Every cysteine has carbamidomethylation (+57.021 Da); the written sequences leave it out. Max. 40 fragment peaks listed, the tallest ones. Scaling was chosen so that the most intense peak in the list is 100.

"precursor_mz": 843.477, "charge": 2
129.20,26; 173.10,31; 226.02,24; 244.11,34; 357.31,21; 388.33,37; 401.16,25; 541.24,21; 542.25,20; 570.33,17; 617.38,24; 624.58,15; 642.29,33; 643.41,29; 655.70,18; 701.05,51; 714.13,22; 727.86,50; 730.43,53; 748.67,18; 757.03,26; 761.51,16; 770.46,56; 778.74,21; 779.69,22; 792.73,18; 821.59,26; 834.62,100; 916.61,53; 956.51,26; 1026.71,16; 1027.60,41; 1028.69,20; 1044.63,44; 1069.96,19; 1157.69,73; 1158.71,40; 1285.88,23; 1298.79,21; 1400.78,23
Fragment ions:
129.20,y1-H2O
173.10,b2
388.33,y3
401.16,b4
570.33,y11-H2O^2
617.38,y6
642.29,b6
701.05,y13^2
714.13,b14^2
730.43,y7
748.67,y14-H2O^2
770.46,b7
834.62,prec-H2O^2
916.61,y9
956.51,b9
1027.60,y10-NH3
1028.69,y10-NH3 13C
1044.63,y10
1157.69,y11
1158.71,y11 13C
1285.88,y12
1298.79,b13
1400.78,y13
Candidate: TAIDKLQGEIGGDKLK
Chance of being right: 99%
Next best: none found
Formula: C73H128N20O25
Monoisotopic mass: 1684.9359 Da
Intensity explained: 68%
Bond coverage: 10 of 15
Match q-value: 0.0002
Protein match: Peptidase S41 (BK022_26465, A0A1S1NZK6)
Precursor neutral mass: 1684.939 Da

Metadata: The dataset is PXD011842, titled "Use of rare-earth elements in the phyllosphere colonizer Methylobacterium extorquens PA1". organism=Methylorubrum extorquens PA1. Sample details: strain: PA1; material: bacterial cells. The proteins were cleaved with trypsin. Spectra were recorded on Orbitrap Fusion using HCD fragmentation. MS2 resolution: low (0.5 m/z tolerance).